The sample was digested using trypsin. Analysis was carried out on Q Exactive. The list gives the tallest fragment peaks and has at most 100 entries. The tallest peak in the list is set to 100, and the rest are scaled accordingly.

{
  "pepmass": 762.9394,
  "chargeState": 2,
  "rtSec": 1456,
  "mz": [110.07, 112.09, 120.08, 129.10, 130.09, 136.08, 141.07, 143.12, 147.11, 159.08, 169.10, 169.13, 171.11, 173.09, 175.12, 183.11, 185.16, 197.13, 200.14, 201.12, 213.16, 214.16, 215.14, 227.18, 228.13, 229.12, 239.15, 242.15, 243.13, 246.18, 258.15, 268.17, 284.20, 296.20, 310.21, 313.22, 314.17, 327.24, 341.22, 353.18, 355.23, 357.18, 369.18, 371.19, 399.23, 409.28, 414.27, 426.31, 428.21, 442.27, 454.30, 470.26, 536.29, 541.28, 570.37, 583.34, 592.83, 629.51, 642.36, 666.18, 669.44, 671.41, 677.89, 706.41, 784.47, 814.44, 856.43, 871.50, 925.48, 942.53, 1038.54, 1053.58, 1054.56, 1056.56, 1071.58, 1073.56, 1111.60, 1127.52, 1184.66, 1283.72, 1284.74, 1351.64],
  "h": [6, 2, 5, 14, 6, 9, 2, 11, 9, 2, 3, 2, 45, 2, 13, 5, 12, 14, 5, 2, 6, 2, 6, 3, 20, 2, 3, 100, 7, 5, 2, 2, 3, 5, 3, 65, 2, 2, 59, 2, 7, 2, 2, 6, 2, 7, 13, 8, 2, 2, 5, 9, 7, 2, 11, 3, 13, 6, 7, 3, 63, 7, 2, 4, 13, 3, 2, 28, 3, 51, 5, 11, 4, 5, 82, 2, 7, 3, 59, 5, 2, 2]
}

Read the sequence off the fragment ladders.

Converting the precursor at m/z 762.9394 (2+) to neutral mass gives 1523.864 Da.

y ions, from the C-terminus, starting at water plus a proton (19.018):
y1 147.11: +128.09 = K
y2 246.18: +99.07 = V
y4 414.27: +168.09 = a gap that fits A + P (order open)
y5 570.37: +156.10 = R
y6 669.44: +99.07 = V
y7 784.47: +115.03 = D
y8 871.50: +87.03 = S
y9 942.53: +71.03 = A
y10 1071.58: +129.05 = E
y11 1184.66: +113.08 = L/I
y12 1283.72: +99.06 = V
Beyond the last y ion, up to the whole peptide (MH+): 241.15 = a gap that fits L/I + Q (order open)

From the N-terminus, the b series, with one proton (1.007) as its origin:
b2 171.11: +170.10 = a gap that fits A + V, or G + L/I (order open)
b3 242.15: +71.04 = A
b4 341.22: +99.07 = V
b5 454.30: +113.08 = L/I
b6 583.34: +129.04 = E
b? 1111.60: +528.26 = a stretch that the mass alone does not identify

These singly charged ions give only part of the sequence: [gap 170.10]AVLEASDVR[gap 168.09]VK. I and L are not distinguished.

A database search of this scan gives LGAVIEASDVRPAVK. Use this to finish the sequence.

LG weighs 170.106, for the gap of 170.10.
PA weighs 168.090, for the gap of 168.09.
Calculated mass 1523.867 Da; observed 1523.864 Da.

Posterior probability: 0.99
Labelled peaks:
mz,ion
147.11,y1
246.18,y2
414.27,y4
570.37,y5
669.44,y6
784.47,y7
871.50,y8
942.53,y9
1071.58,y10
536.29,y10++
1184.66,y11
592.83,y11++
1283.72,y12
642.36,y12++
677.89,y13++
171.11,b2
242.15,b3
341.22,b4
454.30,b5
583.34,b6
1111.60,b11
129.10,y1-H2O
130.09,y1-NH3
1053.58,y10-H2O
1054.56,y10-NH3
143.12,a2
214.16,a3
313.22,a4
426.31,a5
141.07,AS-H2O internal
159.08,AS internal
169.10,PA internal
185.16,VI-CO internal
213.16,VI internal
215.14,IE-CO internal
228.13,GAV internal
243.13,IE internal
268.17,PAV internal
284.20,AVI internal
314.17,IEA internal
112.09,immonium R-NH3